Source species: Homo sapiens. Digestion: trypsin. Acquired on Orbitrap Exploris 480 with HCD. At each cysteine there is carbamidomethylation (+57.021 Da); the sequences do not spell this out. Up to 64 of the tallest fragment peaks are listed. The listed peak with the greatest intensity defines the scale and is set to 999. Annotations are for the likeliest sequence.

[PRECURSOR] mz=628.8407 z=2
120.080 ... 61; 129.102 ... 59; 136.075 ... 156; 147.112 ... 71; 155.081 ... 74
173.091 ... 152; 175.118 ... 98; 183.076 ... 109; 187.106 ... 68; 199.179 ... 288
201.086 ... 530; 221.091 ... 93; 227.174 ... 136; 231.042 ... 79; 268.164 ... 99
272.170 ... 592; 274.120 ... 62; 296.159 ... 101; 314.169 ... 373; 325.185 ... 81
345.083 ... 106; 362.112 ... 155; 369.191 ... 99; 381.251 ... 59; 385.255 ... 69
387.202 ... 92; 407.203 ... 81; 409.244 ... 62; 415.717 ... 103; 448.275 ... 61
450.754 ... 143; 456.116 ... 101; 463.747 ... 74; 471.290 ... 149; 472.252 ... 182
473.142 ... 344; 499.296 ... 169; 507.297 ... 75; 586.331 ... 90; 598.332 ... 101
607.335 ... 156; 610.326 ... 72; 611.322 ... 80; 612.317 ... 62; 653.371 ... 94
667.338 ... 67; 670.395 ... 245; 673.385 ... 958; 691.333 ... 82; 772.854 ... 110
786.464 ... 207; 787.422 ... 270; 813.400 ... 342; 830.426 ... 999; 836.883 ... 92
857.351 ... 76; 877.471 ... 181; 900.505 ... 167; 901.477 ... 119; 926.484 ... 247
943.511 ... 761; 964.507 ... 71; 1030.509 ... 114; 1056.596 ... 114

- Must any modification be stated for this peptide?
  Yes. Modification(s): carbamylation on K6.

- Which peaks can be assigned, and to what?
  173.091 = a2 | 175.118 = y1 | 183.076 = b2-H2O | 199.179 = II-CO internal | 201.086 = b2 | 227.174 = II internal | 272.170 = y2 | 274.120 = IC internal | 296.159 = b3-H2O | 314.169 = b3 | 325.185 = NIP internal | 385.255 = y3 | 387.202 = IIC internal | 407.203 = y6-NH3++ | 409.244 = b4-H2O | 415.717 = y6++ | 463.747 = y7-NH3++ | 499.296 = y4 | 653.371 = y5-NH3 | 670.395 = y5 | 813.400 = y6-NH3 | 830.426 = y6 | 926.484 = y7-NH3 | 943.511 = y7 | 1056.596 = y8

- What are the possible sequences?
  EAIICK[+43.0058]NIPR, good

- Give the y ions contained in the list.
  y1, y2, y3, y4, y5, y6, y7 and y8.

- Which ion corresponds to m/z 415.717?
  m/z 415.717 = y6++; the last 6 residues (CKNIPR), charge 2+.

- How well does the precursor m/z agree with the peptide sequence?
  -3.1 ppm, based on a calculated m/z of 628.8426.

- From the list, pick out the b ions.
  b2 and b3.